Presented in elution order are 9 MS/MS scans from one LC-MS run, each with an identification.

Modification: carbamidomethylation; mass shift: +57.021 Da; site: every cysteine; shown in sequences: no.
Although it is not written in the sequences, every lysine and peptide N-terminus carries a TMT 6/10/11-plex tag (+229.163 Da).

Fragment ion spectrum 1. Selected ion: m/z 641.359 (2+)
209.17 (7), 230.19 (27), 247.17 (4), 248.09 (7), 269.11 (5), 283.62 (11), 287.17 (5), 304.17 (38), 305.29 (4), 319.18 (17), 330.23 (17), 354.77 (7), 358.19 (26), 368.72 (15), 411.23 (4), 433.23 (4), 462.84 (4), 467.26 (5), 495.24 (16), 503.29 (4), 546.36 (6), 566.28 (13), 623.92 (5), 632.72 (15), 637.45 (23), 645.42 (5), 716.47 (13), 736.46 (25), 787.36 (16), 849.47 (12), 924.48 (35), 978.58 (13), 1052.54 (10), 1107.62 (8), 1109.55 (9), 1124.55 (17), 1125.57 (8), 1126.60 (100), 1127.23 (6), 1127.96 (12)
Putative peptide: QHAAVLEER
Confidence: firm, 99%
Explained peaks:
209.17 7 ?
230.19 27 ?
247.17 4 ?
248.09 7 ?
269.11 5 ?
283.62 11 ?
287.17 5 y2-17
304.17 38 y2
305.29 4 ?
319.18 17 b4^2
330.23 17 a1
354.77 7 ?
358.19 26 b1
368.72 15 b5^2
411.23 4 ?
433.23 4 y3
462.84 4 y8^2
467.26 5 a2
495.24 16 b2
503.29 4 ?
546.36 6 y4
566.28 13 b3
623.92 5 ?
632.72 15 ?
637.45 23 b4
645.42 5 y5
716.47 13 y6
736.46 25 b5
787.36 16 y7
849.47 12 b6
924.48 35 y8
978.58 13 b7
1052.54 10 ?
1107.62 8 b8
1109.55 9 ?
1124.55 17 ?
1125.57 8 ?
1126.60 100 ?
1127.23 6 ?
1127.96 12 ?

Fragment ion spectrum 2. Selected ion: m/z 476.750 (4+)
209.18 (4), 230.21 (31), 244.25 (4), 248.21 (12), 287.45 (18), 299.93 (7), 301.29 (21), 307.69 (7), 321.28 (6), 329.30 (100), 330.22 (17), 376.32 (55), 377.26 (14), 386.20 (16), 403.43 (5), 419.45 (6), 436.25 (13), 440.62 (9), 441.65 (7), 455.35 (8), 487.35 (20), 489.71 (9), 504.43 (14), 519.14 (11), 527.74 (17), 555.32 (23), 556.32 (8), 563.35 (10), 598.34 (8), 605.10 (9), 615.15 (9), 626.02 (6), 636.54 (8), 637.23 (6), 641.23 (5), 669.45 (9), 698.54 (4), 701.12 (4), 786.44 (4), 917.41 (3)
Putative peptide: VPENTM[Oxidation]HAM[Oxidation]QQK
Confidence: firm, 99%
Explained peaks:
209.18 4 ?
230.21 31 ?
244.25 4 ?
248.21 12 ?
287.45 18 ?
299.93 7 ?
301.29 21 a1
307.69 7 ?
321.28 6 ?
329.30 100 b1
330.22 17 ?
376.32 55 y1
377.26 14 y1+i
386.20 16 ?
403.43 5 ?
419.45 6 ?
436.25 13 ?
440.62 9 ?
441.65 7 ?
455.35 8 ?
487.35 20 y2-17
489.71 9 ?
504.43 14 y2
519.14 11 ?
527.74 17 b7^2
555.32 23 b3
556.32 8 b3+i
563.35 10 b8^2
598.34 8 ?
605.10 9 ?
615.15 9 ?
626.02 6 ?
636.54 8 ?
637.23 6 ?
641.23 5 ?
669.45 9 b4
698.54 4 ?
701.12 4 b10^2
786.44 4 ?
917.41 3 b6

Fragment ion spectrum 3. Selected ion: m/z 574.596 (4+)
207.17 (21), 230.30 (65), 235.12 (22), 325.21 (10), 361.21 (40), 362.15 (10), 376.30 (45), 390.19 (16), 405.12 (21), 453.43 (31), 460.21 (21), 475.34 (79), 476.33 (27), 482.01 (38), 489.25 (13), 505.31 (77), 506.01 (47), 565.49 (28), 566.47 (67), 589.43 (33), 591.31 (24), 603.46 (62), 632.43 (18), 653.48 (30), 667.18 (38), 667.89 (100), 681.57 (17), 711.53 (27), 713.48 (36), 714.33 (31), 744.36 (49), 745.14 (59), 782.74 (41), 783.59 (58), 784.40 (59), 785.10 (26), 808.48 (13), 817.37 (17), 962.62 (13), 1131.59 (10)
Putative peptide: CVYKPVQPGPHVVK
Confidence: firm, 99%
Explained peaks:
207.17 21 ?
230.30 65 ?
235.12 22 ?
325.21 10 ?
361.21 40 ?
362.15 10 ?
376.30 45 y1
390.19 16 b1
405.12 21 y5^2
453.43 31 ?
460.21 21 ?
475.34 79 y2
476.33 27 y2+i
482.01 38 y7^2
489.25 13 b2
505.31 77 b4^2
506.01 47 ?
565.49 28 ?
566.47 67 ?
589.43 33 ?
591.31 24 ?
603.46 62 b6^2 or y12^3
632.43 18 ?
653.48 30 ?
667.18 38 ?
667.89 100 b7^2
681.57 17 ?
711.53 27 y4
713.48 36 ?
714.33 31 ?
744.36 49 b9^2
745.14 59 ?
782.74 41 ?
783.59 58 ?
784.40 59 ?
785.10 26 ?
808.48 13 y5
817.37 17 ?
962.62 13 y7
1131.59 10 ?

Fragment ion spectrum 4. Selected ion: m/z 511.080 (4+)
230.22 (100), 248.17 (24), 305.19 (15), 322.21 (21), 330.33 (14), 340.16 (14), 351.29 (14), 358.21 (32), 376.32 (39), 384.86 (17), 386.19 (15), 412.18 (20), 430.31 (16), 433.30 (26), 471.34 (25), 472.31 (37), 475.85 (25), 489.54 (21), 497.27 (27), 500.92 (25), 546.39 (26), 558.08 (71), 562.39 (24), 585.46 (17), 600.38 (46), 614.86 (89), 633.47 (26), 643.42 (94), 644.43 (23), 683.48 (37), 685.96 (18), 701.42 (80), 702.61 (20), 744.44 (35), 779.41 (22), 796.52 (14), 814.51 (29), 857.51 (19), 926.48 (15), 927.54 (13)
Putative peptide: QLETILNKPGLK
Confidence: firm, 99%
Explained peaks:
230.22 100 ?
248.17 24 ?
305.19 15 ?
322.21 21 y4^2
330.33 14 a1
340.16 14 ?
351.29 14 ?
358.21 32 b1
376.32 39 y1
384.86 17 ?
386.19 15 ?
412.18 20 ?
430.31 16 ?
433.30 26 ?
471.34 25 b2
472.31 37 y2-17
475.85 25 ?
489.54 21 ?
497.27 27 ?
500.92 25 y5^2
546.39 26 y3
558.08 71 y6^2
562.39 24 y11^3
585.46 17 ?
600.38 46 b3
614.86 89 y7^2
633.47 26 ?
643.42 94 y4
644.43 23 y4+i
683.48 37 b4-18
685.96 18 ?
701.42 80 b4
702.61 20 b4+i
744.44 35 ?
779.41 22 ?
796.52 14 b5-18
814.51 29 b5
857.51 19 ?
926.48 15 ?
927.54 13 ?

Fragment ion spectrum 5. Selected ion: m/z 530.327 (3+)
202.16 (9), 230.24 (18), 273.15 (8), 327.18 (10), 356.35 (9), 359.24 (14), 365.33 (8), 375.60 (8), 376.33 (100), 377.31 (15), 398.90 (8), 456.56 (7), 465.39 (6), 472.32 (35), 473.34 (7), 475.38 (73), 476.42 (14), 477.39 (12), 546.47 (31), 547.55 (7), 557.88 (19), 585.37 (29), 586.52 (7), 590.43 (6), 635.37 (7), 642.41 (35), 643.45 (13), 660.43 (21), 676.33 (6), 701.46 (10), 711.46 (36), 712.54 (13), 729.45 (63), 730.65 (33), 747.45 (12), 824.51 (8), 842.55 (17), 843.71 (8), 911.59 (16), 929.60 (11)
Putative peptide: EIIGSLSNAVK
Confidence: firm, 99%
Explained peaks:
202.16 9 ?
230.24 18 ?
273.15 8 ?
327.18 10 ?
356.35 9 b5-18^2
359.24 14 b1
365.33 8 b5^2 or y5-18^2
375.60 8 ?
376.33 100 y1
377.31 15 y1+i
398.90 8 ?
456.56 7 ?
465.39 6 ?
472.32 35 b2
473.34 7 b2+i
475.38 73 y2
476.42 14 y2+i
477.39 12 ?
546.47 31 y3
547.55 7 y3+i
557.88 19 b9^2
585.37 29 b3
586.52 7 b3+i
590.43 6 ?
635.37 7 ?
642.41 35 b4
643.45 13 ?
660.43 21 y4
676.33 6 ?
701.46 10 ?
711.46 36 b5-18
712.54 13 b5-18+i
729.45 63 b5
730.65 33 ?
747.45 12 y5
824.51 8 b6-18
842.55 17 b6
843.71 8 b6+i
911.59 16 b7-18
929.60 11 b7

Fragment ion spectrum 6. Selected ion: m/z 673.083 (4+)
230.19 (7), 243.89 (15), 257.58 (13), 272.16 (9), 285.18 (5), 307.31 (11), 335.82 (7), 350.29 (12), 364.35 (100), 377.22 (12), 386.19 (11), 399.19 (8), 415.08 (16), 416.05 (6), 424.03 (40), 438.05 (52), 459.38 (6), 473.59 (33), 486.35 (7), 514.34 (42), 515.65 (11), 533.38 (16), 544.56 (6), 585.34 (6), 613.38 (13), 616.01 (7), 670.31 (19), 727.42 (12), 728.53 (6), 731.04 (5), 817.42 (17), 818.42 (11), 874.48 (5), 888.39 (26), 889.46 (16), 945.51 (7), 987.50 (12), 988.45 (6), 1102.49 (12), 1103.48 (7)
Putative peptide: FHVNFAVGQDDGADVAFHFNPR
Confidence: firm, 99%
Explained peaks:
230.19 7 ?
243.89 15 ?
257.58 13 b2^2
272.16 9 y2
285.18 5 ?
307.31 11 b3^2
335.82 7 y5^2
350.29 12 ?
364.35 100 b4^2
377.22 12 b1
386.19 11 y3
399.19 8 ?
415.08 16 ?
416.05 6 ?
424.03 40 ?
438.05 52 b5^2
459.38 6 ?
473.59 33 b6^2
486.35 7 a2
514.34 42 b2
515.65 11 ?
533.38 16 y4
544.56 6 ?
585.34 6 a3
613.38 13 b3
616.01 7 y11^2
670.31 19 y5
727.42 12 b4
728.53 6 b4+i
731.04 5 y13^2
817.42 17 y6
818.42 11 y6+i
874.48 5 b5
888.39 26 y7
889.46 16 y7+i
945.51 7 b6
987.50 12 y8
988.45 6 y8+i
1102.49 12 y9
1103.48 7 y9+i

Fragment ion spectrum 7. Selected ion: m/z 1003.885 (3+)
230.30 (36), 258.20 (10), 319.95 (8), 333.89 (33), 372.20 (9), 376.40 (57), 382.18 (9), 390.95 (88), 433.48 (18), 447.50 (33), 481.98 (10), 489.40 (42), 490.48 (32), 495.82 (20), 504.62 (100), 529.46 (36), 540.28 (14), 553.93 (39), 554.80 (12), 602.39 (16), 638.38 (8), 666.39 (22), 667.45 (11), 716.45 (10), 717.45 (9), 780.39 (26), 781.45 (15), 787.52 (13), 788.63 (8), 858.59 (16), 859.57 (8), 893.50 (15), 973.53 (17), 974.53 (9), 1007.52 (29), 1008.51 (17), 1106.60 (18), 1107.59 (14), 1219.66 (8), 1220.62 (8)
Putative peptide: LGEHNINVLEGNEQFIDAANIIK
Confidence: firm, 99%
Explained peaks:
230.30 36 ?
258.20 10 ?
319.95 8 ?
333.89 33 b4^2
372.20 9 a2
376.40 57 y1
382.18 9 ?
390.95 88 b5^2
433.48 18 ?
447.50 33 b6^2
481.98 10 ?
489.40 42 y2
490.48 32 ?
495.82 20 ?
504.62 100 b7^2
529.46 36 b3
540.28 14 ?
553.93 39 b8^2
554.80 12 ?
602.39 16 y3
638.38 8 a4
666.39 22 b4
667.45 11 b4+i
716.45 10 y4
717.45 9 ?
780.39 26 b5
781.45 15 b5+i
787.52 13 y5
788.63 8 y5+i
858.59 16 y6
859.57 8 y6+i
893.50 15 b6
973.53 17 y7
974.53 9 y7+i
1007.52 29 b7
1008.51 17 b7+i
1106.60 18 b8
1107.59 14 b8+i
1219.66 8 b9
1220.62 8 ?

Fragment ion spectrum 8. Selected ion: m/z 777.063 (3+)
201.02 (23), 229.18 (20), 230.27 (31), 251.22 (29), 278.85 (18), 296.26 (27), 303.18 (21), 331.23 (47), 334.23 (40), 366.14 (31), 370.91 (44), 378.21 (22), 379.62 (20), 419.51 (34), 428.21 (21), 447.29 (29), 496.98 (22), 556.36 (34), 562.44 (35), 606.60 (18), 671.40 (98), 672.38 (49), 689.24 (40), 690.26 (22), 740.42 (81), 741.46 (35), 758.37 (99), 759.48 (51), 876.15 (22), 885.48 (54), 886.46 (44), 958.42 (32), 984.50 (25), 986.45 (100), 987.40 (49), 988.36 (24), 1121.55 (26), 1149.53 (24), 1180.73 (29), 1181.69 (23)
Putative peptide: TPQDSPMYPVVPVHLDGTF
Confidence: firm, 99%
Explained peaks:
201.02 23 ?
229.18 20 ?
230.27 31 ?
251.22 29 ?
278.85 18 b3^2
296.26 27 ?
303.18 21 a1
331.23 47 b1
334.23 40 ?
366.14 31 ?
370.91 44 ?
378.21 22 ?
379.62 20 ?
419.51 34 ?
428.21 21 b2
447.29 29 ?
496.98 22 ?
556.36 34 b3
562.44 35 ?
606.60 18 ?
671.40 98 b4
672.38 49 ?
689.24 40 y6
690.26 22 y6+i
740.42 81 b5-18
741.46 35 b5-18+i
758.37 99 b5
759.48 51 b5+i
876.15 22 ?
885.48 54 y8
886.46 44 ?
958.42 32 ?
984.50 25 y9
986.45 100 b7
987.40 49 b7+i
988.36 24 ?
1121.55 26 a8
1149.53 24 b8
1180.73 29 y11
1181.69 23 y11+i

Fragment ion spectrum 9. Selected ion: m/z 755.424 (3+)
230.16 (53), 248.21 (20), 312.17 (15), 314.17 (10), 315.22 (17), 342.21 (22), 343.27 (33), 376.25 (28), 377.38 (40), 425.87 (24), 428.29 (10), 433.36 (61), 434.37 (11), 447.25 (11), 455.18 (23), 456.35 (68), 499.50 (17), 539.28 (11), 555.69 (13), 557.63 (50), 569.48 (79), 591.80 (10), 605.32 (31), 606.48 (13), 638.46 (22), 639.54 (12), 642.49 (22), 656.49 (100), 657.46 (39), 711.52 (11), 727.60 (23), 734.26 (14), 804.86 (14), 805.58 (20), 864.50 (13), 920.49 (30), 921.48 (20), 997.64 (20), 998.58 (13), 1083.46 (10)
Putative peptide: IITVPPFLAYGEEGDGK
Confidence: firm, 99%
Explained peaks:
230.16 53 ?
248.21 20 ?
312.17 15 ?
314.17 10 ?
315.22 17 a1
342.21 22 ?
343.27 33 b1
376.25 28 y1
377.38 40 b5^2
425.87 24 b6^2
428.29 10 a2
433.36 61 y2
434.37 11 y2+i
447.25 11 ?
455.18 23 ?
456.35 68 b2
499.50 17 b7^2
539.28 11 ?
555.69 13 ?
557.63 50 ?
569.48 79 ?
591.80 10 b9^2
605.32 31 y4
606.48 13 y4+i
638.46 22 b4-18
639.54 12 b4-18+i
642.49 22 ?
656.49 100 b4
657.46 39 b4+i
711.52 11 ?
727.60 23 ?
734.26 14 y5
804.86 14 y13^2
805.58 20 ?
864.50 13 ?
920.49 30 y7
921.48 20 y7+i
997.64 20 b7
998.58 13 b7+i
1083.46 10 y8

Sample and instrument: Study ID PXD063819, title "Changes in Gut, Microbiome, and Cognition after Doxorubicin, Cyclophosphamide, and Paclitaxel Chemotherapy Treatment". Sample: Mus musculus. Protein reduced, alkylated, chloroform/methanol extracted, trypsin digested, TMT 10-plex labelled and pooled; high-pH reversed-phase fractionation into 18 super-fractions; nanoLC C18 on Orbitrap Eclipse with SPS-MS3 reporter quantification. Digestion protease: trypsin. Measured on Orbitrap Eclipse. Fragments were measured at unit resolution, so match them within 0.5 m/z.